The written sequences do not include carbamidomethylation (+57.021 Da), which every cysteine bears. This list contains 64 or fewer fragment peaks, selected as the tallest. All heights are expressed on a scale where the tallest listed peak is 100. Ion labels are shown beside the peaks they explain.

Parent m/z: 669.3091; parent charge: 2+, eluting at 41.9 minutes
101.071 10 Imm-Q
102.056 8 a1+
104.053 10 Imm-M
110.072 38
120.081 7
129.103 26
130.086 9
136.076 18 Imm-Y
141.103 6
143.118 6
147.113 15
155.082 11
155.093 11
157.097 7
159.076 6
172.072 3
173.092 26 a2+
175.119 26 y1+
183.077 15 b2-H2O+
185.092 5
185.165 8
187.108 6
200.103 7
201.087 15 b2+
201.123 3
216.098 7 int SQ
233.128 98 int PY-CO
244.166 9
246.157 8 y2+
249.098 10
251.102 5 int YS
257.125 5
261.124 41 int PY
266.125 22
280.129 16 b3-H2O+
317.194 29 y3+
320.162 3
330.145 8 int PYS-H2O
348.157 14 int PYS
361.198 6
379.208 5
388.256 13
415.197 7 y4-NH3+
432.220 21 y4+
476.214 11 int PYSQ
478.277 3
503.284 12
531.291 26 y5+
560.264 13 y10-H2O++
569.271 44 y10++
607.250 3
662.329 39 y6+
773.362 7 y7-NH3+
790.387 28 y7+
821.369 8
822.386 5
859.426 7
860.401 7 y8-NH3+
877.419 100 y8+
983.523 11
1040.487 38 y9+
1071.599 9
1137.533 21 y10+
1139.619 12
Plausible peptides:
1) EAPYSQMVDAAR (0.99)
Mods: none | Chemical formula: C56H88N16O20S | Theoretical neutral mass: 1336.6082 Da | Share of listed intensity explained: 69% | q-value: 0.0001 | Protein match: Type II/IV secretion system protein (MXAN_2658, Q1D8Z6) | Species: Myxococcus xanthus | Neutral mass: 1336.604 Da | Order not shown by the fragments: E1-A2

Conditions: The sample comes from Myxococcus xanthus DK 1622. Recorded for this sample: strain: DK1622 derivative. The digestion used trypsin. The peptides were measured on Q Exactive.